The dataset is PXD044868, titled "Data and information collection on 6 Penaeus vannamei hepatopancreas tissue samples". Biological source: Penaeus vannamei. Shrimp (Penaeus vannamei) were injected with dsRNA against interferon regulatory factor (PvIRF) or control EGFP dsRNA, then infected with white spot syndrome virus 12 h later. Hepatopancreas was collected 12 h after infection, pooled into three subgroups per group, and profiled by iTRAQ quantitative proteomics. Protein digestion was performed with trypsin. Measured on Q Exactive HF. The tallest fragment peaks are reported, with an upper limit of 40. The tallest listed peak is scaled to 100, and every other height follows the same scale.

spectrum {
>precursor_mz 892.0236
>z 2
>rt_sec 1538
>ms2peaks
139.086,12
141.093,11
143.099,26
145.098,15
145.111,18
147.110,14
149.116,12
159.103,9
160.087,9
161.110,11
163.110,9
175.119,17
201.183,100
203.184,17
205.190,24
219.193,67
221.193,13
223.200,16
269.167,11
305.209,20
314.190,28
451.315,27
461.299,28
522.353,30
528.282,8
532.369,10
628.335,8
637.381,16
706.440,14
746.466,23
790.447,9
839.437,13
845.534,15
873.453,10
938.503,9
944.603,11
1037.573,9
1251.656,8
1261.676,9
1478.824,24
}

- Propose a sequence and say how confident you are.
  VK[iTRAQ8plex]VDVVSDDAK[iTRAQ8plex] [99%]

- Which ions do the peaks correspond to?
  {"y1": 451.315, "y2": 522.353, "y3": 637.381, "y5": 839.437, "y6": 938.503, "y7": 1037.573, "y9": 1251.656, "b2": 532.369, "b4": 746.466, "b5": 845.534, "b6": 944.603, "b9": 1261.676, "intact tag": 305.209}

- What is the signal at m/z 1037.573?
  That peak, m/z 1037.573, is y7: the last 7 residues (VVSDDAK), charge 1+.

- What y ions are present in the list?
  y1, y2, y3, y5, y6, y7 and y9.

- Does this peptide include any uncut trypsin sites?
  Yes, 1: after K2.

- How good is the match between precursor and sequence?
  The m/z calculates to 892.0247, so the error is -1.2 ppm.